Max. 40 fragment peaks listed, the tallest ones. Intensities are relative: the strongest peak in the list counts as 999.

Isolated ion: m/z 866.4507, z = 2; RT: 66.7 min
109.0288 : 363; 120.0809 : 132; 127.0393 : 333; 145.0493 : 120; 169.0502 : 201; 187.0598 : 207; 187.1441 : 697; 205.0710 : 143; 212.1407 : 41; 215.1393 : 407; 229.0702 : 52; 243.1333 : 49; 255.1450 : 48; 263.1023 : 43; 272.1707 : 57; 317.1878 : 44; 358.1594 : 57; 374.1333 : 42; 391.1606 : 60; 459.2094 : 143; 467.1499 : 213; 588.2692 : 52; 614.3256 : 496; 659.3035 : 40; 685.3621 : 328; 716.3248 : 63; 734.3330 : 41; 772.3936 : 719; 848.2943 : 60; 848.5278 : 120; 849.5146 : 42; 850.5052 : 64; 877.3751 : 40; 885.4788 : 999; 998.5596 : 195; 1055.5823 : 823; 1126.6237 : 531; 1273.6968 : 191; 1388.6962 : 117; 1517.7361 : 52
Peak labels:
885.4788  y9
1055.5823  y11
772.3936  y8
187.1441  a2
1126.6237  y12
614.3256  y6
215.1393  b2
685.3621  y7
998.5596  y10
1273.6968  y13
459.2094  b4
120.0809  imm. F
1388.6962  y14
716.3248  b7-H2O
391.1606  internal-DFAG
358.1594  internal-LED
272.1707  y2
1517.7361  y15
588.2692  b5-H2O
243.1333  internal-LE
255.1450  y2-NH3
263.1023  internal-DF
734.3330  b7
659.3035  b6-H2O
Ranked matches:
* TLEDFAGILSAPSASPR (prob. 99%)
Mods: none; Elemental formula: C76H122N20O26; Precursor mass error: +1.7 ppm; Backbone bonds with an ion: 11 of 16; Protein: Alpha-1,3-glucanase/mutanase, putative (AFUB_097510, B0YE16)

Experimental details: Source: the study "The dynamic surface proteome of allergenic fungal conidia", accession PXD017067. Digestion protease: trypsin. Analysis was carried out on Q Exactive.